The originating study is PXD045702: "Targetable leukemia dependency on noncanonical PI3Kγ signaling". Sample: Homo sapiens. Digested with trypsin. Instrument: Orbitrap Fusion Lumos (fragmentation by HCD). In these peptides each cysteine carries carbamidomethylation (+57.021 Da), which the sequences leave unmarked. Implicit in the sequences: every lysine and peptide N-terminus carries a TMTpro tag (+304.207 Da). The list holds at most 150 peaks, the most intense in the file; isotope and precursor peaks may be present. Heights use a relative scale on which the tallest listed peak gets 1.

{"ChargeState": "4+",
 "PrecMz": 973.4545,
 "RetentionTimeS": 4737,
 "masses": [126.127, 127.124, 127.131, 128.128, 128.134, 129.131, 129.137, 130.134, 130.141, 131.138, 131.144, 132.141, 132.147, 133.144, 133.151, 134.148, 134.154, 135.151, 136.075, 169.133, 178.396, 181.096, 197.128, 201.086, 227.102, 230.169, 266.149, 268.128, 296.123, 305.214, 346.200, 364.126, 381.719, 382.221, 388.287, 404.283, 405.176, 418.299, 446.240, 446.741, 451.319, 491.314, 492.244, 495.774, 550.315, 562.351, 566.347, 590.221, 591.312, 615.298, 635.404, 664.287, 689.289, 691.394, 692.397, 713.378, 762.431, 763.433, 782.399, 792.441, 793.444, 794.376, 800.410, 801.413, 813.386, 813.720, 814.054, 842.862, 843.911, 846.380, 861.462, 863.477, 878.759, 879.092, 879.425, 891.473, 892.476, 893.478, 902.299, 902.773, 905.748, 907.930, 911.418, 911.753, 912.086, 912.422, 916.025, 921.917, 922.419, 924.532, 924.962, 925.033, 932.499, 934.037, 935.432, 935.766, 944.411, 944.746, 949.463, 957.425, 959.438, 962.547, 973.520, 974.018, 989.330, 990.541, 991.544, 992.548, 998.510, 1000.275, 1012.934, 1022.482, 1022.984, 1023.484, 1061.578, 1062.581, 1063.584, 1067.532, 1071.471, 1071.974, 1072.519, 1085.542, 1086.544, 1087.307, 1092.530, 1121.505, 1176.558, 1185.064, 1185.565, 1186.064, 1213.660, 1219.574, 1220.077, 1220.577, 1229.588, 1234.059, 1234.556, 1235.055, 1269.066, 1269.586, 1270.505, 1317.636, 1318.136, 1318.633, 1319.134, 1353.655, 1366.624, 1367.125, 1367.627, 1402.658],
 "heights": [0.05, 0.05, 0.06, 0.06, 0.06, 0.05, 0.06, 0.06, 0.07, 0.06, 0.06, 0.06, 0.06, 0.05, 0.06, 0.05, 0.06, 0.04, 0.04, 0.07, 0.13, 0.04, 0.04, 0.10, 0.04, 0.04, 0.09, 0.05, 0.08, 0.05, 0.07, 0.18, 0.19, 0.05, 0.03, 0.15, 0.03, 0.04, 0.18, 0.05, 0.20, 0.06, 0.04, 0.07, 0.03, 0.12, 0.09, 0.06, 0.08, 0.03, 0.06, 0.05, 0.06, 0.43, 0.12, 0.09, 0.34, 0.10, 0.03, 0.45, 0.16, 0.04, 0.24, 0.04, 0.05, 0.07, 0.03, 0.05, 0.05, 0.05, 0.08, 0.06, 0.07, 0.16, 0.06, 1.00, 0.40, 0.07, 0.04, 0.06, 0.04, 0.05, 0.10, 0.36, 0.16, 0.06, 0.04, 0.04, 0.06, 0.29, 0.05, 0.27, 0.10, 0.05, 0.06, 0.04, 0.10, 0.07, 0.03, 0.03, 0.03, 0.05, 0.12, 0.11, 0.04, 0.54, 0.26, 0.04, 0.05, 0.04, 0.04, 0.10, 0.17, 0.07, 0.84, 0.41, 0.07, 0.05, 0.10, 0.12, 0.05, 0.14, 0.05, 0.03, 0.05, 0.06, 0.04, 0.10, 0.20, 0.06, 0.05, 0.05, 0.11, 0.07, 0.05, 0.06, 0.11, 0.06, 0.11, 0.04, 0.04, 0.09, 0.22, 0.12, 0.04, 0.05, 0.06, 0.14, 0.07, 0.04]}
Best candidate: VSAEAEVAPVS[+79.9663]PEVTQEVVEEHCAS[+79.9663]PEDK (99%)
Formula: C147[13C]14H260N36[15N]4O64P2S; Intensity explained: 61%; Cleavages seen: 16 of 28; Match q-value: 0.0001; Protein's organism: Homo sapiens; Precursor neutral mass: 3889.789 Da; Residues whose order the peaks leave open: P9-S11, P12-V14, T15-V18, V19-E21, H22-A24, P26-E27
Assigned peaks: 451.319 is y1, 566.347 is y2, 792.441 is y4, 959.438 is y5, 664.287 is y8++, 842.862 is y11++, 1071.471 is y15++, 1234.059 is y18++, 404.283 is b1, 491.314 is b2, 562.351 is b3, 691.394 is b4, 762.431 is b5, 891.473 is b6, 990.541 is b7, 1061.578 is b8, 861.462 is y5-H3PO4, 932.499 is y6-H3PO4, 1092.530 is y7-H3PO4, 1229.588 is y8-H3PO4, 615.298 is y8-H3PO4++, 907.930 is y13-H3PO4++, 1022.482 is y15-H3PO4++, 1185.064 is y18-H3PO4++, 1366.624 is y21-H3PO4++, 863.477 is a6, 962.547 is a7, 169.133 is int PV-CO, 197.128 is int PV, 201.086 is int AE, 227.102 is int PE, 364.126 is int PVS[+79.9663], 590.221 is int PVS[+79.9663]PE, 689.289 is int PVS[+79.9663]PEV, 305.214 is tag ion, 126.127 is reporter, 127.124 is reporter, 127.131 is reporter, 128.128 is reporter, 128.134 is reporter, 129.131 is reporter, 129.137 is reporter, 130.134 is reporter, 130.141 is reporter, 131.138 is reporter, 131.144 is reporter, 132.141 is reporter, 132.147 is reporter, 133.144 is reporter, 133.151 is reporter, 134.148 is reporter, 134.154 is reporter, 135.151 is reporter, 692.397 is b4 isotope, 763.433 is b5 isotope, 793.444 is y4 isotope, 892.476 is b6 isotope, 893.478 is b6 2nd isotope, 991.544 is b7 isotope, 992.548 is b7 2nd isotope, 1022.984 is y15-H3PO4++ isotope, 1023.484 is y15-H3PO4++ 2nd isotope, 1062.581 is b8 isotope, 1063.584 is b8 2nd isotope, 1071.974 is y15++ isotope, 1185.565 is y18-H3PO4++ isotope, 1186.064 is y18-H3PO4++ 2nd isotope, 1234.556 is y18++ isotope, 1235.055 is y18++ 2nd isotope, 1367.125 is y21-H3PO4++ isotope, 1367.627 is y21-H3PO4++ 2nd isotope